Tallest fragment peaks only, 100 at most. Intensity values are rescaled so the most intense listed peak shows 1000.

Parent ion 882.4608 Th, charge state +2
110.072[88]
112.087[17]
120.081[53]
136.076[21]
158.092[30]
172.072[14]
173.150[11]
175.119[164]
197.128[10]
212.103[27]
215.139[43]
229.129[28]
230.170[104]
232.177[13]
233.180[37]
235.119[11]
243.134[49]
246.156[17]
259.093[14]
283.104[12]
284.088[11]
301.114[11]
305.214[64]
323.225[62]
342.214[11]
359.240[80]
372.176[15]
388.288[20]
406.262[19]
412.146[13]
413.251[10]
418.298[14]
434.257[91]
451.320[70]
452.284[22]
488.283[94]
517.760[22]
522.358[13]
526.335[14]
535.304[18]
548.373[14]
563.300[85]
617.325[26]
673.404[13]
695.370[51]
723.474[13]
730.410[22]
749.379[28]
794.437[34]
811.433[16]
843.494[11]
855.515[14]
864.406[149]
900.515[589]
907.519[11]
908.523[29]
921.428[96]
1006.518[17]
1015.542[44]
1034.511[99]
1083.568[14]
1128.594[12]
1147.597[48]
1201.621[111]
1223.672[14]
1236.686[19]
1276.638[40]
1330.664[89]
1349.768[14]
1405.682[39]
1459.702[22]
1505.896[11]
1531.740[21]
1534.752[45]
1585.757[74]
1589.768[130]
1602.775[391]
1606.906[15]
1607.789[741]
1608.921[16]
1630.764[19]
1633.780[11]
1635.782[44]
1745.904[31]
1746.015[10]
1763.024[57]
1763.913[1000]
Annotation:
175.119: y1 +R
246.156: y2 +A
359.240: y3 +L
488.283: y4 +E
617.325: y5 +E
730.410: y6 +L
843.494: y7 +L
900.515: y8 +G
1015.542: y9 +N[Deamidated]
1201.621: y10 +W
1330.664: y11 +E
434.257: b1 +[TMTpro]-E
563.300: b2 +E
749.379: b3 +W
864.406: b4 +N[Deamidated]
921.428: b5 +G
1034.511: b6 +L
1147.597: b7 +L
1276.638: b8 +E
1405.682: b9 +E
158.092: y1-NH3
229.129: y2-NH3
342.214: y3-NH3
406.262: a1
535.304: a2
1006.518: a6
1763.913: prec
372.176: int(LEE)
112.087: imm(R-NH3)
305.214: intact tag
Best match: [TMTpro]-EEWN[Deamidated]GLLEELAR
Confidence in the match: firm
Mods: a TMTpro tag on the N-terminus and deamidation on N4
Molecular formula: C72[13C]7H123N17[15N]2O26
Precursor error: +0.5 ppm
Share of listed intensity explained: 54%
Cleavages seen: 11 of 11
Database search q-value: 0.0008
Organism: Python bivittatus

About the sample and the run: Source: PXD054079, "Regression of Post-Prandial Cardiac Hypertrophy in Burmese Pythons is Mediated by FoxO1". The sample under study is from Python bivittatus. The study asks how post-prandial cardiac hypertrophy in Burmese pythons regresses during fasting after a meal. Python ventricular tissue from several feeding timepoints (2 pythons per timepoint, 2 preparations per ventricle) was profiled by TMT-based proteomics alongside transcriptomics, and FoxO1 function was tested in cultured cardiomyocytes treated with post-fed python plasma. Sample conditions: material: heart ventricle tissue; mixed: pooled feeding timepoints (TMT multiplex). Proteins were subjected to digestion with trypsin. The instrument used was Q Exactive HF-X. Multiply charged fragments may be listed at their singly charged m/z, since the data were charge-deconvoluted.